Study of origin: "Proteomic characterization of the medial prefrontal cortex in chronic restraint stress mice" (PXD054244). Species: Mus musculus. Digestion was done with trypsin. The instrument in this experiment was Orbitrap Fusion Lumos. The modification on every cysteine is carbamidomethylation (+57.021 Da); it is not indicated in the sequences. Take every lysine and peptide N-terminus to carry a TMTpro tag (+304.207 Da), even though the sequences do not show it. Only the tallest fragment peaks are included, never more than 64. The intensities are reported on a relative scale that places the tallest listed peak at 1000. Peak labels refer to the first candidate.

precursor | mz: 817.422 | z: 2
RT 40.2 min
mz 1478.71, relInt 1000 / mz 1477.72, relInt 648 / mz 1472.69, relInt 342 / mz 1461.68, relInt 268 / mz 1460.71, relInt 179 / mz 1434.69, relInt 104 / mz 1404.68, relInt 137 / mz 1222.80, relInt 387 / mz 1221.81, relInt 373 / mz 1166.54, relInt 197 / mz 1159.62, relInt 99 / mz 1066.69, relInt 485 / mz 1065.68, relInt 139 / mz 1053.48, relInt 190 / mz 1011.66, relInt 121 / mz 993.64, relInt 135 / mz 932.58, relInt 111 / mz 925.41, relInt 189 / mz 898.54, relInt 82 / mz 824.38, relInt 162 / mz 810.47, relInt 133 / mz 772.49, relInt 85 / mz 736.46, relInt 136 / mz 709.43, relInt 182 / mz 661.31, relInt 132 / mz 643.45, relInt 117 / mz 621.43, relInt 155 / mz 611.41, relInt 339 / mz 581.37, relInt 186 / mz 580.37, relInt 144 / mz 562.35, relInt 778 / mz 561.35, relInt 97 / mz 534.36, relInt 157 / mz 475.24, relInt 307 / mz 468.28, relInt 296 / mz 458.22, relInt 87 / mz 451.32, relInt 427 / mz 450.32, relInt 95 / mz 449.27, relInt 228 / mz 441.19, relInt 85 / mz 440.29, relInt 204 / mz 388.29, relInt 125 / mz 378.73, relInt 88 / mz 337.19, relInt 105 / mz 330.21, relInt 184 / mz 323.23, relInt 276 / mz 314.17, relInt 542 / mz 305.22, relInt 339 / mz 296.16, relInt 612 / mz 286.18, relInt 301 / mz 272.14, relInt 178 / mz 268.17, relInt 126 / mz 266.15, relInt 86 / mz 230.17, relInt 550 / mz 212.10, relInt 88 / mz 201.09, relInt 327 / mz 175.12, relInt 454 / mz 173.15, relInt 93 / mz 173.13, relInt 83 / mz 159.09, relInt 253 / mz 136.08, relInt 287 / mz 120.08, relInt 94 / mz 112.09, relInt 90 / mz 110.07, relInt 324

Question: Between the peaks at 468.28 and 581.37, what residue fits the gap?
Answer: A difference of 113.09 is observed; it matches leucine or isoleucine (L/I), residue mass 113.08.

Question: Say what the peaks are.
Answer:
y1 175.12
y3 475.24
y5 661.31
y6 824.38
y7 925.41
y8 1053.48
y9 1166.54
b1 468.28
b2 581.37
b3 709.43
b4 810.47
b7 1159.62
y2-NH3 272.14
y3-NH3 458.22
a1 440.29
R-NH3 immonium 112.09
Y immonium 136.08
W immonium 159.09
intact tag 305.22

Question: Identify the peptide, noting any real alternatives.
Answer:
  YLQTYGEWNR	0.99